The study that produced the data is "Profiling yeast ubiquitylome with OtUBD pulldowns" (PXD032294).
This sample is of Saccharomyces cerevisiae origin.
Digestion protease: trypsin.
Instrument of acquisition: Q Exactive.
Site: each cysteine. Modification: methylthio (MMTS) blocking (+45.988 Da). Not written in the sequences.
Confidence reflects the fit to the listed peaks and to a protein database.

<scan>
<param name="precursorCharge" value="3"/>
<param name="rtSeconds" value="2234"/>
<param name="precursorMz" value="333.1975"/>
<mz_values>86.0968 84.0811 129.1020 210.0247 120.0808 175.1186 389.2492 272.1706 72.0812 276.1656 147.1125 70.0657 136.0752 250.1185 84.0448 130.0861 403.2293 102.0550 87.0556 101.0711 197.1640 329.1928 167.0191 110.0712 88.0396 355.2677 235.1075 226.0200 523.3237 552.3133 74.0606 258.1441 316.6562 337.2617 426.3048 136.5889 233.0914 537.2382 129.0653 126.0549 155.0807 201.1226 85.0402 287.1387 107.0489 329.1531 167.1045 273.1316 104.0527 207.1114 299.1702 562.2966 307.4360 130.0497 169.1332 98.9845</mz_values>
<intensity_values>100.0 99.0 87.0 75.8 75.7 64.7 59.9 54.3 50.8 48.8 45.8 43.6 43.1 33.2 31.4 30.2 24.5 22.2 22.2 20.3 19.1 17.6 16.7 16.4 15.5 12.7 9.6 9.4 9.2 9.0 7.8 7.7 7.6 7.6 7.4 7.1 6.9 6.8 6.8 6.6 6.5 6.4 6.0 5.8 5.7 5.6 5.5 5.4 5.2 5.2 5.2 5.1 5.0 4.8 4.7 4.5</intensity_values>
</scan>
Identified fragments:
175.1186  y1 +R
272.1706  y2 +P
136.5889  y2^2+
329.1928  y3 +G
355.2677  b3 +KLL
426.3048  b4 +A
337.2617  b3-18
169.1332  b3-18^2+
523.3237  b5-17
403.2293  b8-18^2+
299.1702  int(LAN)
70.0657  immonium P
84.0448  immonium E-18
84.0811  immonium K-17
86.0968  immonium L/I
87.0556  immonium N
102.0550  immonium E
Top candidate: KLLANEGPR (prob. 95%)
Modifications: none | Elemental formula: C43H76N14O13 | Precursor mass error: -1.0 ppm | Bonds covered: 5 of 8 | From protein: Mitochondrial glycine transporter YMC1 (YMC1, P32331) | Position in protein: 68-76 | Neutral mass: 996.571 Da